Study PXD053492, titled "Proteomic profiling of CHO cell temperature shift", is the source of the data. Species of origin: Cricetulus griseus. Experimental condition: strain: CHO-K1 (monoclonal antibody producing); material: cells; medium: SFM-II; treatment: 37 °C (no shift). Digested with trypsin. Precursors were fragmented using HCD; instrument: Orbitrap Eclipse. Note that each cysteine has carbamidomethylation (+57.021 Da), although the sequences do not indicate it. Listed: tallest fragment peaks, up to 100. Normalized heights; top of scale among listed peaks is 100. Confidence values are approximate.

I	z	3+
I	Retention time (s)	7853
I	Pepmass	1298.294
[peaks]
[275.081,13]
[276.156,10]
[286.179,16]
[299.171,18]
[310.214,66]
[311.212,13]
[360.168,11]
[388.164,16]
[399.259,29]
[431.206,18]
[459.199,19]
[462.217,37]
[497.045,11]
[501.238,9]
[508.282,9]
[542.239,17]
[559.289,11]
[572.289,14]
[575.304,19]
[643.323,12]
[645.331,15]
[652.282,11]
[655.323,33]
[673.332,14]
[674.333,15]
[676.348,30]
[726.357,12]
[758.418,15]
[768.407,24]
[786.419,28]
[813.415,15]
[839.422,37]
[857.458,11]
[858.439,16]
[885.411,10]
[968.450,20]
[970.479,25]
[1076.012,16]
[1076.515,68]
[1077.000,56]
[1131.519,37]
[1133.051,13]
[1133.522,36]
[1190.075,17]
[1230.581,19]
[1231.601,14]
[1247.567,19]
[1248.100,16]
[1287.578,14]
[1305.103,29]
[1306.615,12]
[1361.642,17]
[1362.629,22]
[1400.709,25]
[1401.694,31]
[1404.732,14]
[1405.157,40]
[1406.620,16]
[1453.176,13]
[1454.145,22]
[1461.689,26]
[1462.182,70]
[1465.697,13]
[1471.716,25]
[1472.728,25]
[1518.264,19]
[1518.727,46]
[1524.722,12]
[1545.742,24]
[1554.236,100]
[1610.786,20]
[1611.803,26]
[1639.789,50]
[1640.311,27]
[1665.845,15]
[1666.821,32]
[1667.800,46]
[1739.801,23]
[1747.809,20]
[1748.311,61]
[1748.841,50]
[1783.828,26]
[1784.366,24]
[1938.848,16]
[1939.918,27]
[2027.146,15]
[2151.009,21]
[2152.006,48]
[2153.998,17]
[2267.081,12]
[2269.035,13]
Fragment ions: -
Best hit: unknown
Measured neutral mass: 3891.860 Da